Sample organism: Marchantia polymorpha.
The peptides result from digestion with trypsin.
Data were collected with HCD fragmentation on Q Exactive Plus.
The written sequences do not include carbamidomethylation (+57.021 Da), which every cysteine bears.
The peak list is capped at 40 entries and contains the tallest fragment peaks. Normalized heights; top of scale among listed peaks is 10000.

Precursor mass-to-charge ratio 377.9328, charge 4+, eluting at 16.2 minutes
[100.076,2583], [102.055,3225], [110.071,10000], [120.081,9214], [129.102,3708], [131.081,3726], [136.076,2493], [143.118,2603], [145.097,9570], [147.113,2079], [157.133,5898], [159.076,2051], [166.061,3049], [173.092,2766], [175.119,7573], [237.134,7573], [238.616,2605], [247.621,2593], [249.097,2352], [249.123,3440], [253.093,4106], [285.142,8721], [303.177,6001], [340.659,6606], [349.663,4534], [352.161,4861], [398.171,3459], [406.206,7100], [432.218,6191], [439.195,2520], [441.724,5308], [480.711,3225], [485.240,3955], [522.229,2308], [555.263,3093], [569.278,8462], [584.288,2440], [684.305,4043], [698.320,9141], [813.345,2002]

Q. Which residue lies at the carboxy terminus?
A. Arginine (R)

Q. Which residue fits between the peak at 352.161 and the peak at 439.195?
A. That is a gap of 87.034, so it matches serine (S) (residue mass 87.032).

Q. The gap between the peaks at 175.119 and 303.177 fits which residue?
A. The step is 128.058; glutamine (Q) has residue mass 128.059 and matches it.

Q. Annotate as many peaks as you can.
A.
- 175.119: y1 +R
- 303.177: y2 +Q
- 432.218: y3 +E
- 569.278: y4 +H
- 285.142: y4 2+
- 441.724: y7 2+ +AIE
- 485.240: y8 2+ +S
- 237.134: b2 +VH
- 352.161: b3 +D
- 439.195: b4 +S
- 522.229: b5-H2O
- 131.081: int(SA-CO)
- 159.076: int(SA)
- 253.093: int(HD)
- 102.055: E immonium
- 110.071: H immonium

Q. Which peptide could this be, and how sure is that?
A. VHDSTSAIEHEQR
Assignment confidence: 99%